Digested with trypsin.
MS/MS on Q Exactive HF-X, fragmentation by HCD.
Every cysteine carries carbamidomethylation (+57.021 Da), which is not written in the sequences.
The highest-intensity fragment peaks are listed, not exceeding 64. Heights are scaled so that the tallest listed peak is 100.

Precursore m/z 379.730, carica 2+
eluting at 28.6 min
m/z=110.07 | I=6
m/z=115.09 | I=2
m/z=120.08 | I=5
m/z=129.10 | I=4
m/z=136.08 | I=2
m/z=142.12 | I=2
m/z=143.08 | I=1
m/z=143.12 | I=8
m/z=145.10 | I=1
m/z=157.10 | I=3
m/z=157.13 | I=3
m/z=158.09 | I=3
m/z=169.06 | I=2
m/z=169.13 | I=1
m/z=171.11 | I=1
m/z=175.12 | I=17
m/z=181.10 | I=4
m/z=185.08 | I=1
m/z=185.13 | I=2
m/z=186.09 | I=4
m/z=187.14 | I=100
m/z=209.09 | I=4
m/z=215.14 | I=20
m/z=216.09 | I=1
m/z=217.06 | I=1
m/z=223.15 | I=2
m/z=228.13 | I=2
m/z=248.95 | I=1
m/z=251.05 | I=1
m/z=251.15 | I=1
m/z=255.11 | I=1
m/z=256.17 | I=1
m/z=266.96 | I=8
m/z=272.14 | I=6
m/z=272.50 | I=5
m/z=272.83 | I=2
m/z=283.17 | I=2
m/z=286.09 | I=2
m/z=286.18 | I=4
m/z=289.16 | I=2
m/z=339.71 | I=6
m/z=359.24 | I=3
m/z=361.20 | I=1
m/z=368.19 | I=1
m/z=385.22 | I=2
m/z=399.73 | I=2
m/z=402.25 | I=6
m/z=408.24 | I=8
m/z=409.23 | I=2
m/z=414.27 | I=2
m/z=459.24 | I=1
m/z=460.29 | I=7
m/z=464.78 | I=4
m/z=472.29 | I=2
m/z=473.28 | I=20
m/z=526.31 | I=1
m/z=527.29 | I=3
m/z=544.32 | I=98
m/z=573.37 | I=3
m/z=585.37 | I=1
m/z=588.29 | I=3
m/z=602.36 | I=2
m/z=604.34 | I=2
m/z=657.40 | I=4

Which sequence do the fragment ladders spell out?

The neutral mass of the precursor (m/z 379.730, 2+) is 757.445 Da.

From the C-terminus, the y series, with water plus one proton (19.018) as its origin:
y1 175.12: +156.10 = R
y2 289.16: +114.04 = N
y3 402.25: +113.09 = L/I
y4 473.28: +71.03 = A
y5 544.32: +71.04 = A
y6 657.40: +113.08 = L/I
End of the y ladder to MH+: 101.05 = T

Beginning at a proton (1.007), read the b ions from the N-terminus:
b2 215.14: +214.13 = perhaps L/I + T (order unknown)
b3 286.18: +71.04 = A

The match is TLAALNR (calculated mass 757.445 Da). Note that the steps do not separate L from I.

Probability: 99%
Assignments: 175.12: y1; 289.16: y2; 402.25: y3; 473.28: y4; 544.32: y5; 657.40: y6; 215.14: b2; 286.18: b3; 158.09: y1-NH3; 272.14: y2-NH3; 385.22: y3-NH3; 527.29: y5-NH3; 187.14: a2; 115.09: internal AA-CO; 143.08: internal AA; 157.13: internal LA-CO; 185.13: internal LA; 228.13: internal LN; 256.17: internal LAA